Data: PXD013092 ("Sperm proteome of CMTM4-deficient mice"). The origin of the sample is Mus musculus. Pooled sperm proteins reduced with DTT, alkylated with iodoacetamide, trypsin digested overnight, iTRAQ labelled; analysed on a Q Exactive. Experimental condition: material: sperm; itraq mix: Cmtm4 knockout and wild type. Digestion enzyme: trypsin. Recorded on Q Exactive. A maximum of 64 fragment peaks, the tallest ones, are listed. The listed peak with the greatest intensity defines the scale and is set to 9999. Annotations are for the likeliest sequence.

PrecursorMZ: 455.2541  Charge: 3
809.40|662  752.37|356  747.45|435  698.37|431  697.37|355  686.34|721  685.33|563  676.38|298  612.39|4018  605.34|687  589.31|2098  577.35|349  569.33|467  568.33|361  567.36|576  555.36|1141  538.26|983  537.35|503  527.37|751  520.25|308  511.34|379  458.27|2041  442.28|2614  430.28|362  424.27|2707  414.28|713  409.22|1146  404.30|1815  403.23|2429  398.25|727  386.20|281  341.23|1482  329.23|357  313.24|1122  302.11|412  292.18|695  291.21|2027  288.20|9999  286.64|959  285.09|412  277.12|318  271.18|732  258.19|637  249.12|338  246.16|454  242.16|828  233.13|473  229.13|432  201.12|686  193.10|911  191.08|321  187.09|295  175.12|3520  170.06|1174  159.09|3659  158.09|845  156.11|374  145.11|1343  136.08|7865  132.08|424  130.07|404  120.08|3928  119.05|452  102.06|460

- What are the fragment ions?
  m/z 175.12: y_1 +R
m/z 288.20: y_2 +I
m/z 403.23: y_3 +D
m/z 589.31: y_4 +W
m/z 752.37: y_5 +Y
m/z 809.40: y_6 +G
m/z 242.16: b_1 +(+144.10)-P
m/z 341.23: b_2 +V
m/z 442.28: b_3 +T
m/z 555.36: b_4 +L
m/z 612.39: b_5 +G
m/z 158.09: y_1-NH3
m/z 271.18: y_2-NH3
m/z 386.20: y_3-NH3
m/z 286.64: y_4-NH3²⁺
m/z 424.27: b_3-H2O
m/z 537.35: b_4-H2O
m/z 313.24: a_2
m/z 414.28: a_3
m/z 527.37: a_4
m/z 201.12: internal-VT
m/z 302.11: internal-WD
m/z 520.25: internal-LGYW
m/z 136.08: immonium Y
m/z 159.09: immonium W
m/z 145.11: whole tag

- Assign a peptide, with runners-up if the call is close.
  - (+144.10)-PVTLGYWDIR	near certain

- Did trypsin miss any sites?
  There are none.

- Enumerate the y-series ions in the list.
  y1, y2, y3, y4, y5 and y6.

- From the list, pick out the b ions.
  b1, b2, b3, b4 and b5.